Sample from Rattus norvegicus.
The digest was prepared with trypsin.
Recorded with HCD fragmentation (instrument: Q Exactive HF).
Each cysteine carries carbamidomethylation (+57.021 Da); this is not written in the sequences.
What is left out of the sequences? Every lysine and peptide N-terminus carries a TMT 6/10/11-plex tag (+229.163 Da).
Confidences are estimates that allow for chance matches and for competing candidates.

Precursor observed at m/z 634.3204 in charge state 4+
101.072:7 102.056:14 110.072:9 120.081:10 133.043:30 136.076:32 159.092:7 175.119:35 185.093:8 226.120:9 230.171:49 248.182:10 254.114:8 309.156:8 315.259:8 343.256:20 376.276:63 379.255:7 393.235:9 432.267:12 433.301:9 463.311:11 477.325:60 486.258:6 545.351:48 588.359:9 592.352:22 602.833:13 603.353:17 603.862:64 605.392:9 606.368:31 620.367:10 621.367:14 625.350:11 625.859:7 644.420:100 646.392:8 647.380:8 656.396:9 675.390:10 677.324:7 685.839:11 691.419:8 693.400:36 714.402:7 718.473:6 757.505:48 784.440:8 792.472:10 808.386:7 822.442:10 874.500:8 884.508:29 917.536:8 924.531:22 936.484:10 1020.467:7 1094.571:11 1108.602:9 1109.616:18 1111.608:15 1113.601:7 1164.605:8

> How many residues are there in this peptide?
Residues: 18.

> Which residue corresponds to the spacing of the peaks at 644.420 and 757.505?
The interval measures 113.085 and matches leucine or isoleucine (L/I), residue mass 113.084.

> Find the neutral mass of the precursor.
Result 2533.252 Da; calc: (m/z − 1.00728) × 4.

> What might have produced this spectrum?
  TTIVICCSPSSYNESETK (very high)

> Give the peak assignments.
y1 (376.276), y2 (477.325), y3 (606.368), y4 (693.400), y5 (822.442), y6 (936.484), y10²⁺ (685.839), b2 (432.267), b3 (545.351), b4 (644.420), b5 (757.505), b6 (917.536), b8 (1164.605), y3-H2O (588.359), y4-H2O (675.390), y10-NH3²⁺ (677.324), int SP (185.093), Imm-E (102.056), Imm-C(cam) (133.043), Imm-Y (136.076), cleaved tag (230.171)

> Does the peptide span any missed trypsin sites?
No.